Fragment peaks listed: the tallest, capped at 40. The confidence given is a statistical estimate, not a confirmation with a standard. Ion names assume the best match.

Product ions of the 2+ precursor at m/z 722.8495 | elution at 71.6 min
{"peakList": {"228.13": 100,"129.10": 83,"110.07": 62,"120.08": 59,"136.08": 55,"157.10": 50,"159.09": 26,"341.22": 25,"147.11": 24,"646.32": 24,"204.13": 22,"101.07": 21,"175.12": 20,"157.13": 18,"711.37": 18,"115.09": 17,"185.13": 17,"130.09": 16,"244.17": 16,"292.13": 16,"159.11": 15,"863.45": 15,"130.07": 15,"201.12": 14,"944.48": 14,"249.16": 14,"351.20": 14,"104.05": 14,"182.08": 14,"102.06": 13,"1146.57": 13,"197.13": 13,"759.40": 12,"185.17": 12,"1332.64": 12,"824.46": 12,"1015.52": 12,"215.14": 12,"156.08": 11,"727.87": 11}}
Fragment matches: [(175.12, "y(1) +R"), (646.32, "y(6)"), (759.40, "y(7) +L"), (944.48, "y(9) +GQ"), (1015.52, "y(10) +A"), (101.07, "imm. Q"), (102.06, "imm. E"), (159.09, "imm. W")]
Rank 1: GWDAAGQLIDGEGR, probability 0.70
Precursor neutral mass: 1443.684 Da

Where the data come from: Digestion protease: trypsin. Method used for fragmentation: HCD.